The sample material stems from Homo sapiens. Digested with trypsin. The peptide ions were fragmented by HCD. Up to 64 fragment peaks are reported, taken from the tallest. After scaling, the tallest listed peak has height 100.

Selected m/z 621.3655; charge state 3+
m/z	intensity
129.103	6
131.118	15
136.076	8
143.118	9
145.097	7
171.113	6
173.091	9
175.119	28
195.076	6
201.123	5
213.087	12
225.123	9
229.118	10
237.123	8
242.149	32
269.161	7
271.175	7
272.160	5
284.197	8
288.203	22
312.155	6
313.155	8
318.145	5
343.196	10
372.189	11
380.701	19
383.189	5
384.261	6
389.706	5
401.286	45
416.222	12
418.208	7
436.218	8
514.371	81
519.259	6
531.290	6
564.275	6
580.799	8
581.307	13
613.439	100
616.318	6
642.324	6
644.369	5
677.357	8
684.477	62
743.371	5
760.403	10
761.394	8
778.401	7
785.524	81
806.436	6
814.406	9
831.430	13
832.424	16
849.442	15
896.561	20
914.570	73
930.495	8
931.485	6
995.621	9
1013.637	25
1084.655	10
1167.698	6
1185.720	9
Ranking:
1. LQTYK(carb)TAVETAVLLLR (0.55)
2. (carb)-LQTYKTAVETAVLLLR (0.40)
The fragments leave the site open.
Species: Homo sapiens
Observed mass: 1861.075 Da
Annotated peaks for the first candidate: imm(Y) = 136.076, int AV-28 = 143.118, int TA-28 = 145.097, int AV = 171.113, int TA = 173.091, y1 = 175.119, int VE-28 = 201.123, b2-17 = 225.123, int VE = 229.118, b2 = 242.149, y2-17 = 271.175, int TAV = 272.160, int AVL = 284.197, y2 = 288.203, b3 = 343.196, b6-18^2 = 380.701, y3-17 = 384.261, b6^2 = 389.706, y3 = 401.286, b7-18^2 = 416.222, int TYK(carb)-18 = 418.208, int TYK(carb) = 436.218, y4 = 514.371, int QTYK(carb) = 564.275, b10-18^2 = 580.799, y5 = 613.439, b11-18^2 = 616.318, b5 = 677.357, y6 = 684.477, b6-18 = 760.403, b6 = 778.401, y7 = 785.524, b7-18 = 831.430, b7-17 = 832.424, b7 = 849.442, y8-18 = 896.561, y8 = 914.570, b8-18 = 930.495, b8-17 = 931.485, y9-18 = 995.621, y9 = 1013.637, y11-18 = 1167.698, y11 = 1185.720